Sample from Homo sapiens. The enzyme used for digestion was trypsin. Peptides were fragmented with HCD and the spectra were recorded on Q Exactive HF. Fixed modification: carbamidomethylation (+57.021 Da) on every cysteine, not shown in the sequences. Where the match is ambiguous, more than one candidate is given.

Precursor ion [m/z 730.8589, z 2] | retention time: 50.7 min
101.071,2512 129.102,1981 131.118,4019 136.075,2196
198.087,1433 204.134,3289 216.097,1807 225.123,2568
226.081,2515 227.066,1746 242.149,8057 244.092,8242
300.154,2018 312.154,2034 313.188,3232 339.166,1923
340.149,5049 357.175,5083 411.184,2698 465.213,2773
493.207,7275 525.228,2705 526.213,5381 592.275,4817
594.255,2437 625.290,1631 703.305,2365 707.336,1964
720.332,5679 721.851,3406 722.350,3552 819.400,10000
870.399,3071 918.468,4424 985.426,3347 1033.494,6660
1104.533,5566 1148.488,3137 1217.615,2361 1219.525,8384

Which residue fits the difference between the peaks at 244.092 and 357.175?
The interval measures 113.083 and matches leucine or isoleucine (L/I), residue mass 113.084.

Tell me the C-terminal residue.
Lysine (K)

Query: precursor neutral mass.
Evaluating 2 × (m/z − 1.00728) gives 1459.703 Da.

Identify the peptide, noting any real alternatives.
1. QDLADVVQVCEGK (prob. 99%)

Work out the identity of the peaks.
y7 819.40
b2 244.09
y4 493.21
y9 1033.49
y6 720.33
y10 1104.53
b5-NH3 526.21
b3 357.18
b3-NH3 340.15
y5 592.28
y8 918.47
prec-H2O²⁺ 13C 722.35
prec-H2O²⁺ 721.85
y2 204.13
b5-H2O 525.23
b4-NH3 411.18
b2-H2O 226.08
a1 101.07
y6-NH3 703.31
y11 1217.62
internal DLA 300.15
y1-H2O 129.10
b3-H2O 339.17
a2 216.10
b2-NH3 227.07
Further peaks fit a co-eluting peptide: IQAYDYLECSAK [z=2] - b2 242.15, b3 313.19, y4 465.21, y5 594.26, y6 707.34, y7 870.40, y8 985.43, y9 1148.49, y10 1219.53